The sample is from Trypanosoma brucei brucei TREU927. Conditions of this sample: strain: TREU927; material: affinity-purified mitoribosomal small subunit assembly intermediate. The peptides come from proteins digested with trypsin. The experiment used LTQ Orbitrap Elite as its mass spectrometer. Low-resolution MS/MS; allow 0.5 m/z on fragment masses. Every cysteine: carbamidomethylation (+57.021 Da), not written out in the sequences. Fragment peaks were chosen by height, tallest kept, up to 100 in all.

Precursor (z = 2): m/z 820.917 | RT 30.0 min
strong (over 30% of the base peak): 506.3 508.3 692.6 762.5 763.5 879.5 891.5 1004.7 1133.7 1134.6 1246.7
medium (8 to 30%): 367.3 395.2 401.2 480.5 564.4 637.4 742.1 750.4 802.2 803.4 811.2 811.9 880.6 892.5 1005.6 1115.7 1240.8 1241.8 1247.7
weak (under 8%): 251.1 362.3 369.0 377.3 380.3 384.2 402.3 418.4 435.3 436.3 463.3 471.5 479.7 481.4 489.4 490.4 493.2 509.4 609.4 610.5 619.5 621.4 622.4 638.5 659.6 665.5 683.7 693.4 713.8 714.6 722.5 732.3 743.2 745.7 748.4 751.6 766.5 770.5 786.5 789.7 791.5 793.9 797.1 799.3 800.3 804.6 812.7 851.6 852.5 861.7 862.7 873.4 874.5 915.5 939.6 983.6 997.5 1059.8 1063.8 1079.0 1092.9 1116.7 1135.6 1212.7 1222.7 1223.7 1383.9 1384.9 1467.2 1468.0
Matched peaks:
  367.3 a4
  377.3 b4-H2O
  395.2 b4
  401.2 y3
  402.3 y3 isotope
  480.5 a5
  490.4 b5-H2O
  508.3 b5
  509.4 b5 isotope
  564.4 y4
  609.4 a6
  619.5 b6-H2O
  637.4 b6
  638.5 b6 isotope
  665.5 y5
  692.6 y11 2+
  722.5 a7
  742.1 y12 2+
  750.4 b7
  762.5 y6
  763.5 y6 isotope
  770.5 y13 2+
  811.9 precursor-H2O 2+
  851.6 a8
  873.4 y7-H2O
  879.5 b8
  880.6 b8 isotope
  891.5 y7
  892.5 y7 isotope
  1004.7 y8
  1005.6 y8 isotope
  1115.7 y9-H2O
  1133.7 y9
  1134.6 y9 isotope
  1212.7 a11
  1222.7 b11-H2O
  1223.7 b11-H2O isotope
  1240.8 b11
  1241.8 b11 isotope
  1246.7 y10
  1247.7 y10 isotope
Candidates, best first:
1. TGVHIELEPTYPER, 99%
Modifications: none
Elemental formula: C73H113N19O24
Monoisotopic mass: 1639.8206 Da
Intensity explained: 77%
Backbone bonds with an ion: 11 of 13
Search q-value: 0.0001
Protein match: NUDIX hydrolase, conserved (Tb11.01.7290, Q381M2)
Species: Trypanosoma brucei
Stretches of unproven order: P12-R14